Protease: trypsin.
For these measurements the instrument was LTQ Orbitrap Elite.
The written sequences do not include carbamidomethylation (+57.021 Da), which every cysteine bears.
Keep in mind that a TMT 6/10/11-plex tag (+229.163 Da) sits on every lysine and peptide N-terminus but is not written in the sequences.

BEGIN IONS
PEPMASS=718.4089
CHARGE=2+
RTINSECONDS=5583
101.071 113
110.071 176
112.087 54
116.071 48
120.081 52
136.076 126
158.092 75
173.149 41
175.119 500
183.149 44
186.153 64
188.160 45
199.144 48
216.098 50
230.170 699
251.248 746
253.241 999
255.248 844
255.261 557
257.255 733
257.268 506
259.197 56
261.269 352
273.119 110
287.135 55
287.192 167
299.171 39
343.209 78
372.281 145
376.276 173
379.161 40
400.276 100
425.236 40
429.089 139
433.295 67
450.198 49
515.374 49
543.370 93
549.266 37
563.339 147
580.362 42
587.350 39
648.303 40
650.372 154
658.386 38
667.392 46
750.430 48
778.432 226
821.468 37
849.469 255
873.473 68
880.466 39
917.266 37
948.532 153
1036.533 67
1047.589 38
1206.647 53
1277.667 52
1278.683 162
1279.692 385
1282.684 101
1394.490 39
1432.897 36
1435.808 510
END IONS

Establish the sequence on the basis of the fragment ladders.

The precursor is at m/z 718.4089, its charge is 2+, and its neutral mass is 1434.803 Da.

Series: y; read from: C-terminus; start: water plus a proton (19.018):
y1 175.119: +156.101 = R
y 587.350: +412.231 = an unassigned stretch
y 658.386: +71.036 = A
y 873.473: +215.087 = a gap consistent with N + T, or Q + S
y 1036.533: +163.060 = Y
Step from the final y ion to the whole peptide (MH+): 399.28 = a gap consistent with A + V, or G + L/I, after taking off the terminal +229.16

b-ion ladder, read starting at the N-terminus, from a single proton (1.007):
b1 287.192: +286.185 = G with the terminal +229.16
b2 400.276: +113.084 = L/I
b3 563.339: +163.063 = Y
b4 650.372: +87.033 = S
b5 778.432: +128.060 = Q
b6 849.469: +71.037 = A
b7 948.532: +99.063 = V
b8 1047.589: +99.057 = V
(MH+ - H2O) less the final b ion: 370.21 = an unassigned stretch

The complement of y 175.119 lies 214.11 from b 1047.589: a gap consistent with D + V

From these steps alone: GLYSQAVV[214.11 Da]R. Any L could be I.

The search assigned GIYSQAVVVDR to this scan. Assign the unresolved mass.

214.11 Da is VD, whose residues add up to 214.095.
The peptide's calculated mass is 1434.803 Da.

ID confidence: firm, 99%
Peak assignments: 101.071 imm. Q, 112.087 imm. R-NH3, 136.076 imm. Y, 158.092 y1-NH3, 175.119 y1, 230.170 cleaved tag, 259.197 a1, 273.119 y2-NH3, 287.135 int(SQA), 287.192 b1, 299.171 int(QAV), 372.281 a2, 379.161 int(YSQ), 400.276 b2, 450.198 int(YSQA), 563.339 b3, 587.350 y5, 650.372 b4, 658.386 y6, 750.430 a5, 778.432 b5, 821.468 a6, 849.469 b6, 873.473 y8, 948.532 b7, 1036.533 y9, 1047.589 b8, 1435.808 precursor